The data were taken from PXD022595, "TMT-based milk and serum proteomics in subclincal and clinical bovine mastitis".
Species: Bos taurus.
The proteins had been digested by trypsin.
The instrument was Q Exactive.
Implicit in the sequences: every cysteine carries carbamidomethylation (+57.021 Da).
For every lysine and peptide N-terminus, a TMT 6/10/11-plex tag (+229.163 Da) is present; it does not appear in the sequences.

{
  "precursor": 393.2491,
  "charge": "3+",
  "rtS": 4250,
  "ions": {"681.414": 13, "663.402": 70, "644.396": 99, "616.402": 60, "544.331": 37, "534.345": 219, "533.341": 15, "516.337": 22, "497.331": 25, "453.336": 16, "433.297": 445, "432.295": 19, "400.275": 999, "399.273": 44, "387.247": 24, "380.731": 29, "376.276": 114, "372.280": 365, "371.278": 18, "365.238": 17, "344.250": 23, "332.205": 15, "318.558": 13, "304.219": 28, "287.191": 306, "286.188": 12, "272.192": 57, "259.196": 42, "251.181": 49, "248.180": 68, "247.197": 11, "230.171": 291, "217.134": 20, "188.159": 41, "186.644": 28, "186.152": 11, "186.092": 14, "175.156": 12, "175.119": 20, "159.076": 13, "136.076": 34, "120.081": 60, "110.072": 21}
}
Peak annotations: 376.276 (y1), 433.297 (y2), 534.345 (y3), 681.414 (y4), 287.191 (b1), 400.275 (b2), 497.331 (b3), 644.396 (b4), 516.337 (y3-H2O), 663.402 (y4-H2O), 332.205 (y4-H2O^2+), 380.731 (y5-H2O^2+), 259.196 (a1), 372.280 (a2), 616.402 (a4), 387.247 (prec-H2O^3+), 159.076 (int(TG)), 120.081 (imm F), 230.171 (tag ion)
ID: GIPFTGK (confidence 0.99)
Elemental formula: C50[13C]8H94N10[15N]2O13 | Calculated mass: 1176.7272 Da | Error: -1.5 ppm | Explained intensity: 84% | Bonds covered: 6 of 6 | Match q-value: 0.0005 | From protein: Alpha-2-macroglobulin (A2M, Q7SIH1) | Neutral mass: 1176.725 Da | Residues the ladder does not order: none